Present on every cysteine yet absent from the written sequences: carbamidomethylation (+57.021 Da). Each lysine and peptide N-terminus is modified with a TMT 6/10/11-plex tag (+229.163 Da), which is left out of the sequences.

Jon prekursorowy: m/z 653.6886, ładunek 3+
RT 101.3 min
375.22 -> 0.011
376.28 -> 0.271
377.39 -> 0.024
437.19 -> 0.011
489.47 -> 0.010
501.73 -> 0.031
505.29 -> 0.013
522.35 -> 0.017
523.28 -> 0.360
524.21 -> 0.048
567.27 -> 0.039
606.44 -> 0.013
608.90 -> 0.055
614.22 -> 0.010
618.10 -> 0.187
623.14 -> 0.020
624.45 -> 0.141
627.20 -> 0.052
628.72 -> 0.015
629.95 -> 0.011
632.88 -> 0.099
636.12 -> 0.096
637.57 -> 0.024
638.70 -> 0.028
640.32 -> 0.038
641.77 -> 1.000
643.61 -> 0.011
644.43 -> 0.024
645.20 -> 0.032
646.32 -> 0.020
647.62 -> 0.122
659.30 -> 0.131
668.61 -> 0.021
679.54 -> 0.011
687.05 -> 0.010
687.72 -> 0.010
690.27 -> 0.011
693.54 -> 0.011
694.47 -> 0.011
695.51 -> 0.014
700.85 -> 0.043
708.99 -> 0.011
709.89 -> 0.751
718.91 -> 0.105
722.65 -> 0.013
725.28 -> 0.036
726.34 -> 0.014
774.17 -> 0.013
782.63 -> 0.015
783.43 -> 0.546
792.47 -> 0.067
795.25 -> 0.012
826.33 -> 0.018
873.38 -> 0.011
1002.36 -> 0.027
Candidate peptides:
  LENSSLEMTTTFK (confidence 99%)
Mods: only the fixed ones
Elemental formula: C80[13C]8H145N17[15N]2O28S
Mass error: +0.2 ppm
Share of listed intensity explained: 63%
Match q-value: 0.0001
Source protein: Thymocyte nuclear protein 1 (Thyn1, Q91YJ3)
Precursor neutral mass: 1958.044 Da
Residues the ladder does not order: L1-E7
Annotation: y1 at 376.28, y2 at 523.28, y3 at 624.45, y4 at 725.28, b7 at 1002.36, b7 2+ at 501.73, b8 2+ at 567.27, b9 2+ at 618.10, b10 2+ at 668.61, b11 2+ at 718.91, b12 2+ at 792.47, b9-H2O 2+ at 608.90, b10-H2O 2+ at 659.30, b11-H2O 2+ at 709.89, b12-H2O 2+ at 783.43, p-H2O 3+ at 647.62, y1 13C at 377.39, y2 13C at 524.21, y4 13C at 726.34

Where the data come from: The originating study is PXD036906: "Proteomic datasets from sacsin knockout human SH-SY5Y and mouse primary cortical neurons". The biological source of the sample is Mus musculus. Digestion enzyme: trypsin. MS2 fragmentation method: CID. Low-resolution MS/MS; allow 0.5 m/z on fragment masses.